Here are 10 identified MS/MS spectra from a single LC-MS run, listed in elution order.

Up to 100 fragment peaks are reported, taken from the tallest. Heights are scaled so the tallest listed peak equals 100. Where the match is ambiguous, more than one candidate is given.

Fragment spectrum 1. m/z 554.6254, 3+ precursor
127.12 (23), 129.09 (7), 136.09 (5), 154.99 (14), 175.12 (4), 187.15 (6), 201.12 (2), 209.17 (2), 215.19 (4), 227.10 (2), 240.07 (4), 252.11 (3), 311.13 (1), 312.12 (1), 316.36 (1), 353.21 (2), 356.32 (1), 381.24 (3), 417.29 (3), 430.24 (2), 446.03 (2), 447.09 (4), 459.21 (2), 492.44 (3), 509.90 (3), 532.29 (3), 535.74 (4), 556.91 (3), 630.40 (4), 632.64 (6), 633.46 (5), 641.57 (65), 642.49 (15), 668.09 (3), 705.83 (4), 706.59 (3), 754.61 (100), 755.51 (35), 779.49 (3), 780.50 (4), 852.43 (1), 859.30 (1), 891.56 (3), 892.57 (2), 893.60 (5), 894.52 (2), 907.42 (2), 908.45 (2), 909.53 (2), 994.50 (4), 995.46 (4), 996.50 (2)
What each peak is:
175.12  y1+ +R
430.24  y4+ +PAS
630.40  y6+ +SL
641.57  y12++
705.83  y13++ +E
754.61  y14++ +P
154.99  b2+ +GP
252.11  b3+ +P
381.24  b4+ +E
127.12  a2+
Sequences that fit:
1) GPPEPPVRSDSLPASR (probable, 90%)
Formula: C71H116N22O24 | Calculated mass: 1660.8533 Da | Matched intensity: 56% | Cleavages seen: 6 of 15 | Order taken from the database: G1-P2, P5-D10, S11-L12, P13-S15

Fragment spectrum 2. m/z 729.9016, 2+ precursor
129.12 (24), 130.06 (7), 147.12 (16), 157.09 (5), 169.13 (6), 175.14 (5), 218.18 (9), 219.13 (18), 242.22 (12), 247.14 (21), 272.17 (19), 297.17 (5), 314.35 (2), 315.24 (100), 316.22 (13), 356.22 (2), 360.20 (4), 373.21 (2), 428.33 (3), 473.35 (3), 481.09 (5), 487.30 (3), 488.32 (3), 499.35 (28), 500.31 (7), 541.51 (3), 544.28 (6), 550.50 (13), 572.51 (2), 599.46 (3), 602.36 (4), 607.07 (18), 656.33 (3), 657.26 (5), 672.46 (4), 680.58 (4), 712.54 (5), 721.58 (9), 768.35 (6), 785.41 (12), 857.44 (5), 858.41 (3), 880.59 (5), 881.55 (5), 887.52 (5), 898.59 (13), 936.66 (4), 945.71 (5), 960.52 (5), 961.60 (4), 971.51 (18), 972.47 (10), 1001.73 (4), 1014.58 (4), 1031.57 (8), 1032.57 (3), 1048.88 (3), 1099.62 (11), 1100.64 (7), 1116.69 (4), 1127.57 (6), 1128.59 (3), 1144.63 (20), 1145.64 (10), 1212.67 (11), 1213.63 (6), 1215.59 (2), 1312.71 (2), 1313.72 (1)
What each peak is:
147.12  y1+ +K
218.18  y2+ +A
315.24  y3+ +P
428.33  y4+ +I
499.35  y5+ +A
857.44  y8+ +END
971.51  y9+ +N
1099.62  y10+ +K
550.50  y10++
1212.67  y11+ +L
607.07  y11++
247.14  b2+ +FV
360.20  b3+ +L
488.32  b4+ +K
602.36  b5+ +N
960.52  b8+ +END
1031.57  b9+ +A
1144.63  b10+ +I
1312.71  b12+ +PA
129.12  y1-H2O+
297.17  y3-H2O+
1014.58  b9-NH3+
1127.57  b10-NH3+
219.13  a2+
1116.69  a10+
500.31  y5+ M+1
858.41  y8+ M+1
972.47  y9+ M+1
1032.57  b9+ M+1
1100.64  y10+ M+1
1128.59  b10-NH3+ M+1
1145.64  b10+ M+1
1213.63  y11+ M+1
1313.72  b12+ M+1
Sequences that fit:
1) FVLKNENDAIPAK (confident, 99%)
Formula: C66H107N17O20 | Calculated mass: 1457.7878 Da | Matched intensity: 68% | Cleavages seen: 9 of 12 | Order taken from the database: F1-V2, E6-D8

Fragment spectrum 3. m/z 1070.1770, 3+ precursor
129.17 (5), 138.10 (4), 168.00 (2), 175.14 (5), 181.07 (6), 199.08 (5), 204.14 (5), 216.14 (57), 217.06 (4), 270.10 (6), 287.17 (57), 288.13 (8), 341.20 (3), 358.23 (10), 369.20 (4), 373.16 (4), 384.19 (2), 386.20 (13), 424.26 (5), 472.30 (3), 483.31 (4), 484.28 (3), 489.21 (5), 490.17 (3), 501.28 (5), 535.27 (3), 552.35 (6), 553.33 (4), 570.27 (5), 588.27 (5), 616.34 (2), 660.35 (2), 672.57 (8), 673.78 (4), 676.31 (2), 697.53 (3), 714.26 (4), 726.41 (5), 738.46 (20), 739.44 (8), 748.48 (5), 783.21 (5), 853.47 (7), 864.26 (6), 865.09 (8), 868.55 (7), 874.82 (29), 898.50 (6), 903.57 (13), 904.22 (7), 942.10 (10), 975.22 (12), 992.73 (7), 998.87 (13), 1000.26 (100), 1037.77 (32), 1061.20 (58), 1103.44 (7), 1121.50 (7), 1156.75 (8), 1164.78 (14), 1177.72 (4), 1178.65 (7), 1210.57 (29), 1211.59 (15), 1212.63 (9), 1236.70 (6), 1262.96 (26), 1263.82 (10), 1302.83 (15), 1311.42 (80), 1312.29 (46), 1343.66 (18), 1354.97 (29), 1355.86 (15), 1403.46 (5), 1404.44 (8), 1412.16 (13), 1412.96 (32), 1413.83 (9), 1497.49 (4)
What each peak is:
424.26  y3+ +NYK
552.35  y4+ +K
738.46  y5+ +W
853.47  y6+ +D
616.34  y9++ +QHI
1164.78  y19++
1262.96  y21++ +PV
1311.42  y22++ +P
874.82  y22+++
1354.97  y23++ +S
903.57  y23+++
1412.16  y24++ +D
942.10  y24+++
975.22  y25+++ +V
1497.49  y26++ +A
998.87  y26+++
216.14  b2+ +SQ
287.17  b3+ +A
386.20  b4+ +V
501.28  b5+ +D
588.27  b6+ +S
1178.65  b22++
129.17  y1-H2O+
535.27  y4-NH3+
199.08  b2-NH3+
270.10  b3-NH3+
369.20  b4-NH3+
483.31  b5-H2O+
570.27  b6-H2O+
358.23  a4+
739.44  y5+ M+1
Sequences that fit:
1) SQAVDSPPVSVNHYSANSHQHIDWKNYK (confident, 99%)
Formula: C141H206N42O45 | Calculated mass: 3207.5122 Da | Matched intensity: 45% | Cleavages seen: 12 of 27 | Order taken from the database: S1-Q2, P8-V9, S10-H19, Q20-I22, N26-K28

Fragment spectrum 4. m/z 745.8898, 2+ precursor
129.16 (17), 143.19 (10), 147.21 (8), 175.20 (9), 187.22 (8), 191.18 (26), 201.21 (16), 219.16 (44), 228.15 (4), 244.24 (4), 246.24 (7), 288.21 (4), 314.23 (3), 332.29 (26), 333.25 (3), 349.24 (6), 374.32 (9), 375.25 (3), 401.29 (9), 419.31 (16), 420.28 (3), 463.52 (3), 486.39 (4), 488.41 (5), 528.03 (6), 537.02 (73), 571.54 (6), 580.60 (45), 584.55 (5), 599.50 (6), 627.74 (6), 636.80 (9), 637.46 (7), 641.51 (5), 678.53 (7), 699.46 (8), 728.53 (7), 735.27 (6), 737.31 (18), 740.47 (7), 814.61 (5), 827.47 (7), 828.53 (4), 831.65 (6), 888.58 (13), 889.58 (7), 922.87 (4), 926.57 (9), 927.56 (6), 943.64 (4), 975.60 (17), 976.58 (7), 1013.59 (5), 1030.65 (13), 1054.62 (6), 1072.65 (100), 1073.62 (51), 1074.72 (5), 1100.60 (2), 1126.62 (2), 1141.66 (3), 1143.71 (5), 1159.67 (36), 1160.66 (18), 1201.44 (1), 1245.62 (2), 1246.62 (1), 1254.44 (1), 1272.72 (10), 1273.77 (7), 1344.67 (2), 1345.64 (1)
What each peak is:
147.21  y1+ +K
246.24  y2+ +V
374.32  y3+ +K
584.55  y5+ +PI
641.51  y6+ +G
831.65  y8+ +SC
888.58  y9+ +G
975.60  y10+ +S
1072.65  y11+ +P
537.02  y11++
1159.67  y12+ +S
580.60  y12++
1272.72  y13+ +L
636.80  y13++
219.16  b2+ +SM
332.29  b3+ +L
419.31  b4+ +S
1245.62  b13+
1344.67  b14+ +V
129.16  y1-H2O+
228.15  y2-H2O+
814.61  y8-NH3+
1054.62  y11-H2O+
1141.66  y12-H2O+
201.21  b2-H2O+
314.23  b3-H2O+
401.29  b4-H2O+
191.18  a2+
375.25  y3+ M+1
420.28  b4+ M+1
889.58  y9+ M+1
1073.62  y11+ M+1
1160.66  y12+ M+1
1246.62  b13+ M+1
1273.77  y13+ M+1
1345.64  b14+ M+1
Sequences that fit:
1) SMLSPSGSCGPIKVK (confident, 99%)
Formula: C63H111N17O20S2 | Calculated mass: 1489.7633 Da | Matched intensity: 74% | Cleavages seen: 11 of 14 | Order taken from the database: S1-M2, S8-C9, P11-I12

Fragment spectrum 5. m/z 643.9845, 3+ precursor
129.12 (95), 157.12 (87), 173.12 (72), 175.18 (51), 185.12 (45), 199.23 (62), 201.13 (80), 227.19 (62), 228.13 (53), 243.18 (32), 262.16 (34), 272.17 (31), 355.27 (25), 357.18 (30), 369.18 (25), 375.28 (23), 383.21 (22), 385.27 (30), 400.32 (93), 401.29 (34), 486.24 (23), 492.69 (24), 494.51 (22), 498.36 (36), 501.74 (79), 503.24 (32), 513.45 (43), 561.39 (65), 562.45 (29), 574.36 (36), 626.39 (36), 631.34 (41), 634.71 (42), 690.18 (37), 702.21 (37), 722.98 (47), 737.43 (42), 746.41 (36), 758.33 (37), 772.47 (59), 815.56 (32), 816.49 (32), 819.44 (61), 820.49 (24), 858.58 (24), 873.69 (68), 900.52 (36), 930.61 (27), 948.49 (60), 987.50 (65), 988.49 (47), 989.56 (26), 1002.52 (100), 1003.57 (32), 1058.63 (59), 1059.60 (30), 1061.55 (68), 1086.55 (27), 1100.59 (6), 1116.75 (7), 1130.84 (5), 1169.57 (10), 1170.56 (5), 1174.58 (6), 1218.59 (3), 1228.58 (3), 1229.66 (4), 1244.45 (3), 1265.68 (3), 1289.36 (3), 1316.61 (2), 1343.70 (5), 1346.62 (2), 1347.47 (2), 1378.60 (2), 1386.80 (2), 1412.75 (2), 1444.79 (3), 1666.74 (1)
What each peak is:
400.32  y3+ +PRK
1228.58  y10+
1343.70  y11+ +D
1444.79  y12+ +T
722.98  y12++
772.47  y13++ +V
873.69  y15++ +SD
185.12  b2+ +AL
272.17  b3+ +S
486.24  b5+ +DV
702.21  b7+ +TD
1316.61  b12+
129.12  y1-H2O+
383.21  y3-NH3+
369.18  b4-H2O+
157.12  a2+
401.29  y3+ M+1
Sequences that fit:
1) ALSDVTDEEEVQVDPRK (confident, 99%)
Formula: C80H132N22O33 | Calculated mass: 1928.9327 Da | Matched intensity: 25% | Cleavages seen: 8 of 16 | Order taken from the database: A1-L2, E8-Q12, V13-D14, P15-K17

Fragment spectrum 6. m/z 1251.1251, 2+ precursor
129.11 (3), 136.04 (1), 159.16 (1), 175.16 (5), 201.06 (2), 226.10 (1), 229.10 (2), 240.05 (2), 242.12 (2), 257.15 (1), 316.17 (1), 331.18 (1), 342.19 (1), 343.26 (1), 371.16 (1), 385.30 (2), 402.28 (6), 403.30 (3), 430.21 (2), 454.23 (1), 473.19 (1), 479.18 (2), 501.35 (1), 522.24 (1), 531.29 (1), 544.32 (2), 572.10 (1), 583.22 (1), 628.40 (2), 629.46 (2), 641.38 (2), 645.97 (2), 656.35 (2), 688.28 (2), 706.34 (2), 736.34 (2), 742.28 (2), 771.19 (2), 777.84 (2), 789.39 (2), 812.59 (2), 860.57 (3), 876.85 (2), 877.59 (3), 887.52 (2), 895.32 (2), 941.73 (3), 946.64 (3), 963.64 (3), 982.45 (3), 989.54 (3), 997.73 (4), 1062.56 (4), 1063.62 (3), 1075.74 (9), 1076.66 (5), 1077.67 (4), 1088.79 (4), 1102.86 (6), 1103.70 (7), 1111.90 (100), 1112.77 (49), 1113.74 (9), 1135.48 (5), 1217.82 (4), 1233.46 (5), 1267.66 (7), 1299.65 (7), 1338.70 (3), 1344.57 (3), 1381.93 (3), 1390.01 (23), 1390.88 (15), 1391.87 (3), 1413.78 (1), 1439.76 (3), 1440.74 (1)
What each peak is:
175.16  y1+ +R
430.21  y4+ +PTG
1267.66  y12+
1338.70  y13+ +A
1439.76  y14+ +T
963.64  b7+
1062.56  b8+ +V
688.28  b5-H2O+
946.64  b7-NH3+
1217.82  b10-NH3+
1063.62  b8+ M+1
1440.74  y14+ M+1
Sequences that fit:
1) KVWYEWAVTAPVCSSIHNPTGR (probable, 90%)
Formula: C114H169N31O31S | Calculated mass: 2500.2321 Da | Matched intensity: 10% | Cleavages seen: 6 of 21 | Order taken from the database: K1-A7, P11-N18, P19-G21

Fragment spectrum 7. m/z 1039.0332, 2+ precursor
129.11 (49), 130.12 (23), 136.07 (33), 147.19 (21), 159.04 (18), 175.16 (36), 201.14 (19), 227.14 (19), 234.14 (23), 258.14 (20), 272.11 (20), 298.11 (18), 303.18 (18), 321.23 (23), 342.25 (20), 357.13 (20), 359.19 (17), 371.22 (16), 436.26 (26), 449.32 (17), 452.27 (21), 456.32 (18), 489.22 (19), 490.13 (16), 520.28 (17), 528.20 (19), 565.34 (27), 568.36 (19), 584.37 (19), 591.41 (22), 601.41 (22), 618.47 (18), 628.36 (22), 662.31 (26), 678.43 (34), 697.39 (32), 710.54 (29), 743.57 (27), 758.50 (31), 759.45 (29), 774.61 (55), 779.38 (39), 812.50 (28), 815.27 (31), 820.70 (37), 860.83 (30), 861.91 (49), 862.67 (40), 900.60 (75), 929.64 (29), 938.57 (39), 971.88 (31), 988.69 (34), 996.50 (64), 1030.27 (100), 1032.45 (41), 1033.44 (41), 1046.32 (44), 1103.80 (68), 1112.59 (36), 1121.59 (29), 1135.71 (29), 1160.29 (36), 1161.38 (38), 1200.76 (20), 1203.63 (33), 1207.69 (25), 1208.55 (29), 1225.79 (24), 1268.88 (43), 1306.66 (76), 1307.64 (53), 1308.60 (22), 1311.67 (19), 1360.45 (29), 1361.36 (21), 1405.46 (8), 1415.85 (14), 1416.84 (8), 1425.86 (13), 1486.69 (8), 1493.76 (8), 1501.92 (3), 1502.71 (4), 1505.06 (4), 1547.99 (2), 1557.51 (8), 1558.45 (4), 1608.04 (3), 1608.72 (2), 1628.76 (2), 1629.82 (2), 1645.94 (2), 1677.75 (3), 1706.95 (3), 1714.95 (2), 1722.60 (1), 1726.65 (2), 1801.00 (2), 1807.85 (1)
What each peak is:
147.19  y1+ +K
234.14  y2+ +S
321.23  y3+ +S
449.32  y4+ +Q
520.28  y5+ +A
591.41  y6+ +A
662.31  y7+ +A
1501.92  y15+
1415.85  b13+
1486.69  b14+ +A
779.38  b15++ +A
1628.76  b16+ +A
129.11  y1-H2O+
303.18  y3-H2O+
201.14  b2-H2O+
1030.27  p-H2O++
1416.84  b13+ M+1
1629.82  b16+ M+1
Sequences that fit:
1) SMVEEGTGLRLLEAAAQSSK (probable, 90%)
Formula: C86H149N25O32S | Calculated mass: 2076.0521 Da | Matched intensity: 17% | Cleavages seen: 8 of 19 | Order taken from the database: S1-E5, G6-E13

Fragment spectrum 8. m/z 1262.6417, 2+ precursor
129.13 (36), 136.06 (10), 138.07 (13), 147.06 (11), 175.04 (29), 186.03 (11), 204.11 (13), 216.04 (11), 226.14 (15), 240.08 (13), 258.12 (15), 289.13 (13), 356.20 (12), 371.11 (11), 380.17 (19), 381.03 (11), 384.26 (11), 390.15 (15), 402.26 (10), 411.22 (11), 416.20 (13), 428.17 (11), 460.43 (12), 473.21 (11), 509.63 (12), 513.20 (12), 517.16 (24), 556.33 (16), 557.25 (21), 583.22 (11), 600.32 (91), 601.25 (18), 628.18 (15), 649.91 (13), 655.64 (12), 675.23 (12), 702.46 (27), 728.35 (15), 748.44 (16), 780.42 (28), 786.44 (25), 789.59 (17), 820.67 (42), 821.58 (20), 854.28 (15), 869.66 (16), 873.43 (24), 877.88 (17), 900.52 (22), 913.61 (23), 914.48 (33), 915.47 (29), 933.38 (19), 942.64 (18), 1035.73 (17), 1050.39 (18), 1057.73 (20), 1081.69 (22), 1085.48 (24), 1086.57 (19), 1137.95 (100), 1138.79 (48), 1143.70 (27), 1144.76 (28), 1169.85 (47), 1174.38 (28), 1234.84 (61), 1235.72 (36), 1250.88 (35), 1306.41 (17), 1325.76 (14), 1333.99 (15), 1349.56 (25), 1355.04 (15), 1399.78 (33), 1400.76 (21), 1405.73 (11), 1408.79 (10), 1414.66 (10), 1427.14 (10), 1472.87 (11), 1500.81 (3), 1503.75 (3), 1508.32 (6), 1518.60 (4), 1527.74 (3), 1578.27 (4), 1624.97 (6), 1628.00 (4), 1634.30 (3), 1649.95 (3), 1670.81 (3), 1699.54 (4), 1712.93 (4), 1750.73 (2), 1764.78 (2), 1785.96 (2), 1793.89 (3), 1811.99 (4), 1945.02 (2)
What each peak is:
175.04  y1+ +R
289.13  y3+ +GG
390.15  y4+ +T
600.32  y6+ +PI
786.44  y7+ +W
873.43  y8+ +S
1057.73  y10+ +AL
1144.76  y11+ +S
1399.78  y14+ +PAS
1527.74  y15+ +Q
1624.97  y16+ +P
371.11  b4+
428.17  b5+ +G
557.25  b6+ +E
900.52  b9+ +QQS
601.25  y6+ M+1
1400.76  y14+ M+1
Sequences that fit:
1) IVSAGEQQSPQPASSALSWPITGGR (confident, 99%)
Formula: C109H174N32O37 | Calculated mass: 2523.2718 Da | Matched intensity: 22% | Cleavages seen: 14 of 24 | Order taken from the database: I1-A4, Q7-S9, P12-S14, A16-L17, P20-I21

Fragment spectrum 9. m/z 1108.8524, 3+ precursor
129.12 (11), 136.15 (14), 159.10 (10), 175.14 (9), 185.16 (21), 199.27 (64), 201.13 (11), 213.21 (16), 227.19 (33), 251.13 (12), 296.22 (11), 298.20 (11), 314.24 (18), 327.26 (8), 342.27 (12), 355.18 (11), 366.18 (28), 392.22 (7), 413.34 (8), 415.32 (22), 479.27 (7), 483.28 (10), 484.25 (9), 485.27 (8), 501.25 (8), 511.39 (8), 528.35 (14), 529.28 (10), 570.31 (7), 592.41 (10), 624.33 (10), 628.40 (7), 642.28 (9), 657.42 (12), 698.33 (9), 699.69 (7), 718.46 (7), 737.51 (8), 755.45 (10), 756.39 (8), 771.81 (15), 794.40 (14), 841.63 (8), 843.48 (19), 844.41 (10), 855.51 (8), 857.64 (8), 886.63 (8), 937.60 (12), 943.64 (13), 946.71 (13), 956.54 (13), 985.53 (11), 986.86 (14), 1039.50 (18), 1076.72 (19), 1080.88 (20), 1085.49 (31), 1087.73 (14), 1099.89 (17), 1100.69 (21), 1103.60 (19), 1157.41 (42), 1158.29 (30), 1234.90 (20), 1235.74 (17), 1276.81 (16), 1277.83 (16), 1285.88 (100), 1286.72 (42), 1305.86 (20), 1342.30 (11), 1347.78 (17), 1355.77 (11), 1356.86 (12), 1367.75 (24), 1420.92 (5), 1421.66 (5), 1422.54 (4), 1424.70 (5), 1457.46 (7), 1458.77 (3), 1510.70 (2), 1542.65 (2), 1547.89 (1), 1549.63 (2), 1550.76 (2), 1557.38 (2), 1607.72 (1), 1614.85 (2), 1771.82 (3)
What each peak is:
415.32  y3+ +HMK
528.35  y4+ +L
657.42  y5+ +E
843.48  y6+ +W
956.54  y7+ +L
1085.49  y8+ +E
1771.82  y14+
886.63  y14++
1285.88  y22++
1549.63  y26++
227.19  b2+ +LI
314.24  b3+ +S
592.41  b5+ +YD
755.45  b6+ +Y
129.12  y1-H2O+
511.39  y4-NH3+
1276.81  y22-H2O++
296.22  b3-H2O+
199.27  a2+
136.15  immonium Y
159.10  immonium W
844.41  y6+ M+1
Sequences that fit:
1) LISYDYPSAVQSQTGEQDEQELWELHMK (confident, 99%)
Formula: C146H218N36O51S | Calculated mass: 3323.5292 Da | Matched intensity: 35% | Cleavages seen: 11 of 27 | Order taken from the database: Y4-D5, P7-T14, G15-Q20, H26-K28

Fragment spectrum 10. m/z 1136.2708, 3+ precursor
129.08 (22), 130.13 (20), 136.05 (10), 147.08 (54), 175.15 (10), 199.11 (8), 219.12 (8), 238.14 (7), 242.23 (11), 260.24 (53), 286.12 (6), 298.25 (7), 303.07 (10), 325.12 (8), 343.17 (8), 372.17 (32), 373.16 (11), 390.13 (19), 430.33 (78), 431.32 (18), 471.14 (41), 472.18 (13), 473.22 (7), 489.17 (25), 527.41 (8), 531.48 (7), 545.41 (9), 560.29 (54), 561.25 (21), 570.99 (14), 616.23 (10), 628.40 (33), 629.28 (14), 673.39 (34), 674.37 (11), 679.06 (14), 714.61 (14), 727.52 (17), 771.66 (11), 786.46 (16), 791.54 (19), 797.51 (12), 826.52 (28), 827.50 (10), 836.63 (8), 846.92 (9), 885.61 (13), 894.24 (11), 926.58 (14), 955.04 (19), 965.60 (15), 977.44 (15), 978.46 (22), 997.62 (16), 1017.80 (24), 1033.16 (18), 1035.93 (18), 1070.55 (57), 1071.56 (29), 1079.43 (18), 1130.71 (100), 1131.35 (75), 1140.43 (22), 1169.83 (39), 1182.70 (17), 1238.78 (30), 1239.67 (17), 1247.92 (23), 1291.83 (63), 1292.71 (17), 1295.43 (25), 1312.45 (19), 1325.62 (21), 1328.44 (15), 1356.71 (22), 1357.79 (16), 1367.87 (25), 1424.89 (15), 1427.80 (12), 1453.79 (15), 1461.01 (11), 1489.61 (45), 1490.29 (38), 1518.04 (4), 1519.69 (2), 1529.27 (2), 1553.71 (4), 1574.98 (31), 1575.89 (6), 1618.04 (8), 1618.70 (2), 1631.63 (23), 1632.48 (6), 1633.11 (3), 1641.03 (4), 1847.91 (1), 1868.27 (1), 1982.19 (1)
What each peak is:
147.08  y1+ +K
260.24  y2+ +I
430.33  y4+ +GL
545.41  y5+ +D
826.52  y8+ +PLA
570.99  y11++ +SAR
1356.71  y13+ +SE
679.06  y13++
1427.80  y14+ +A
714.61  y14++
885.61  y18++
977.44  y20++ +PS
1367.87  y27++
1035.93  y31+++
303.07  b2+ +(ac)-ME
390.13  b3+ +S
489.17  b4+ +V
560.29  b5+ +A
673.39  b6+ +L
786.46  b7+ +L
1070.55  b9+ +QR
1453.79  b13+
727.52  b13++
955.04  b28+++
1489.61  b29++ +D
1518.04  b30++ +G
129.08  y1-H2O+
242.23  y2-H2O+
965.60  y9-NH3+
797.51  y16-H2O++
286.12  b2-NH3+
372.17  b3-H2O+
471.14  b4-H2O+
527.41  y10++ or y5-H2O+
373.16  b3-H2O+ M+1
431.32  y4+ M+1
472.18  b4-H2O+ M+1
561.25  b5+ M+1
674.37  b6+ M+1
827.50  y8+ M+1
1071.56  b9+ M+1
1357.79  y13+ M+1
Sequences that fit:
1) (ac)-MESVALLQRPSQAPSASALASESARPLADGLIK (confident, 99%)
Formula: C146H248N42O49S | Calculated mass: 3405.7926 Da | Matched intensity: 50% | Cleavages seen: 18 of 32 | Order taken from the database: M1-E2, Q8-R9, P10-A13, P14-S15, A16-L19, S21-E22, S23-R25, P26-A28

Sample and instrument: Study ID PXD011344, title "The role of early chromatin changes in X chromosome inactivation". The sample derives from Mus musculus. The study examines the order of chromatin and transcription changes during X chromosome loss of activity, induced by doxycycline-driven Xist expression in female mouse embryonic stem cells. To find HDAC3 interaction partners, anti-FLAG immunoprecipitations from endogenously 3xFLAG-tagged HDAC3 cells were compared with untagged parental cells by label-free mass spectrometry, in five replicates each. Conditions of this sample: strain: TX1072 female embryonic stem cell line or derived clone; material: embryonic stem cell nuclear extract; extract: anti-FLAG immunoprecipitation, on-bead digest. The proteins underwent trypsin digestion. Spectra from Orbitrap Fusion, fragmentation method HCD. Fragment m/z values are accurate only to about 0.5.